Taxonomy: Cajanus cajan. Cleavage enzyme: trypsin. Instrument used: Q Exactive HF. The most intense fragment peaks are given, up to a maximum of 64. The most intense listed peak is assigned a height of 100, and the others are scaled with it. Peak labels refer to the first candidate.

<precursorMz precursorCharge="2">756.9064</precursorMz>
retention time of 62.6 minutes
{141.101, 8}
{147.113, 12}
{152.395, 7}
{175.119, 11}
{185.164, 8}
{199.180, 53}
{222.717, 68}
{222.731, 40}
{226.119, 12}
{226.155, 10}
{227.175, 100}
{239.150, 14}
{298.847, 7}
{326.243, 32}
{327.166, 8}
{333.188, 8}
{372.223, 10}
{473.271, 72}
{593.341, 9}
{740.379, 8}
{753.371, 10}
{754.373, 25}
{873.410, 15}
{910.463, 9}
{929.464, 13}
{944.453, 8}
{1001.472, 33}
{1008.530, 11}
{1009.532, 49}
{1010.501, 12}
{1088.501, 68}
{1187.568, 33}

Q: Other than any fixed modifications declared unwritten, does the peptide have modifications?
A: Negative.

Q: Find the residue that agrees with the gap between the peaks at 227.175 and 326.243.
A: Spacing 99.068 -> valine (V), residue mass 99.068.

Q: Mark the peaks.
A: 147.113 y1, 473.271 y4, 873.410 y8, 944.453 y9, 1001.472 y10, 1088.501 y11, 1187.568 y12, 227.175 b2, 326.243 b3, 740.379 y7-H2O, 199.180 a2, 226.119 int PQ, 327.166 int PQT

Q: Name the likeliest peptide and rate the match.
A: ILVVSGADGPMPQTK [very strong, 99%]

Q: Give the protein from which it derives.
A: Elongation factor Tu (KK1_009425, A0A151TT81), residues 176 to 190 (shared; other genes: 1).

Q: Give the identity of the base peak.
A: m/z 227.175 represents b2, namely the first 2 residues (IL), charge 1+.

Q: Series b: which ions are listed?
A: b2 and b3.